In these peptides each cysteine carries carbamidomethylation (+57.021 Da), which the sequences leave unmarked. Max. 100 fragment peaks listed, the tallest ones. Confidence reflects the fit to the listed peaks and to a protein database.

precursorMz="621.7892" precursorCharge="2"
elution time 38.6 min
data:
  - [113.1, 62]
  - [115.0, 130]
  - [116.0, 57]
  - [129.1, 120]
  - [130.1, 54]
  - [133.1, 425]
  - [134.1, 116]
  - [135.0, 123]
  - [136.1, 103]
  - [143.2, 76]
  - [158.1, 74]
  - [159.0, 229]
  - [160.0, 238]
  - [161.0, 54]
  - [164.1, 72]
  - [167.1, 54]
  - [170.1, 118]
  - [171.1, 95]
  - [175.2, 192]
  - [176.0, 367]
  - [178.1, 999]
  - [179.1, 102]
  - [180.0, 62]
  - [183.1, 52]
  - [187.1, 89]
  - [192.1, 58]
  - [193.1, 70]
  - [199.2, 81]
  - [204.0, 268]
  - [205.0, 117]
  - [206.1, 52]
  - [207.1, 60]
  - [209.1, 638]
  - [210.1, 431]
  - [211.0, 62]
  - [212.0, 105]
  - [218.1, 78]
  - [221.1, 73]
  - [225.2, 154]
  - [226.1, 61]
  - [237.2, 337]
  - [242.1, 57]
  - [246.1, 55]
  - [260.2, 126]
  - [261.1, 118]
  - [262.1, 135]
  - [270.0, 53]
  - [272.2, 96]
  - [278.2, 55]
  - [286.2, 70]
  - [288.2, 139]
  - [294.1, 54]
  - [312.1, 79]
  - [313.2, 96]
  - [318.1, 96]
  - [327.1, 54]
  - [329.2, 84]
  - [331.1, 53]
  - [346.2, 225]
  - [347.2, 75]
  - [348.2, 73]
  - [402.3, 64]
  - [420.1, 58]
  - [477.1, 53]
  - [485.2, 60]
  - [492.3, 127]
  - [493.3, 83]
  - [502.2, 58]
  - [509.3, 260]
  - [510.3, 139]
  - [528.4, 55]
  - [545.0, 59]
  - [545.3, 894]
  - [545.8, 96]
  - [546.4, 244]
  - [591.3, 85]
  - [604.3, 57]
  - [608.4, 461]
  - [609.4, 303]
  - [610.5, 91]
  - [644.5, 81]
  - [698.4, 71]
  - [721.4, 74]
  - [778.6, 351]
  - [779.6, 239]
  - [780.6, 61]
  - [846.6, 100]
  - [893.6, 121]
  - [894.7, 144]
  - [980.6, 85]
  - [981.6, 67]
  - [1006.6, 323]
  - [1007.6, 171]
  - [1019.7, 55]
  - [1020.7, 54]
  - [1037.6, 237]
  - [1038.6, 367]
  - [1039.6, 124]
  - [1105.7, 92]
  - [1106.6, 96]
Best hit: HVCVSDPLCR
Est. probability: 98%
Runners-up: none found
Mods: only the fixed ones | Mass error: -0.5 ppm | Explained intensity: 20% | Bond coverage: 5 of 9 | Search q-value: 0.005 | Neutral mass: 1241.564 Da
Fragment ions: 175.2: y1, 209.1: a2, 237.2: b2, 528.4: y4-17, 545.3: y4, 698.4: b6, 846.6: y7, 1006.6: y8, 1007.6: y8 iso1, 1105.7: y9

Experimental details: Proteins were proteolysed with trypsin. Peptide fragmentation: HCD. Expect fragment mass errors of up to 0.5 m/z.